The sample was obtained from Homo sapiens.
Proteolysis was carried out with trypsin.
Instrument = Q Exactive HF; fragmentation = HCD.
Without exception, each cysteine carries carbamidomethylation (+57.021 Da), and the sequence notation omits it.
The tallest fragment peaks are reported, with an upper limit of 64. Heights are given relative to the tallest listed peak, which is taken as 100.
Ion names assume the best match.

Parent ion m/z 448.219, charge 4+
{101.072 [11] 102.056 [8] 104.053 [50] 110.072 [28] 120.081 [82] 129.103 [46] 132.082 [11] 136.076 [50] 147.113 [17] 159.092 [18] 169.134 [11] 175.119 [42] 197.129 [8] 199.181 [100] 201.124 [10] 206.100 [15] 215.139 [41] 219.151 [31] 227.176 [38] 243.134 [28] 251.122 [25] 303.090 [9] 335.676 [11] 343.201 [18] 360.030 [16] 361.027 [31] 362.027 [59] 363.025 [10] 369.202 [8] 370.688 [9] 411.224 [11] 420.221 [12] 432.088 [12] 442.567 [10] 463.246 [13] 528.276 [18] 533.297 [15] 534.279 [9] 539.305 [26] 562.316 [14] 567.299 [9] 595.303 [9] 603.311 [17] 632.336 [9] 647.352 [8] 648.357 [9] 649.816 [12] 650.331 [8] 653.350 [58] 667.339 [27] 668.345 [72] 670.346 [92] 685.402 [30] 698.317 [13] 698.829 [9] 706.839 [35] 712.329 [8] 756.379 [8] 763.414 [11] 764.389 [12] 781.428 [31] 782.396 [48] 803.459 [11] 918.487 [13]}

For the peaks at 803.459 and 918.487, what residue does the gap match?
Peak-to-peak difference 115.028; matches aspartate (D), residue mass 115.027.

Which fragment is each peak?
y1 +R 175.12 | y3 +CK 463.25 | y4 +V 562.32 | y6 +LQ 803.46 | y7 +D 918.49 | y8++ +H 528.28 | y10++ +NE 649.82 | y11++ +N 706.84 | y12++ +V 756.38 | a2 251.12 | immonium Q 101.07 | immonium E 102.06 | immonium M 104.05 | immonium H 110.07 | immonium F 120.08

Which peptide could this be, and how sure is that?
MFVNNEHDLQVCKR
Confidence in the match: confident, 99%
Runners-up: none close

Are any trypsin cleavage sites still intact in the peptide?
Missed sites: 1, after K13.

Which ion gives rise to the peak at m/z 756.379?
It is y12++ at m/z 756.379: the last 12 residues (VNNEHDLQVCKR), charge 2+.

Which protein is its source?
AP2-associated protein kinase 1 (AAK1, Q2M2I8), residues 76 to 89.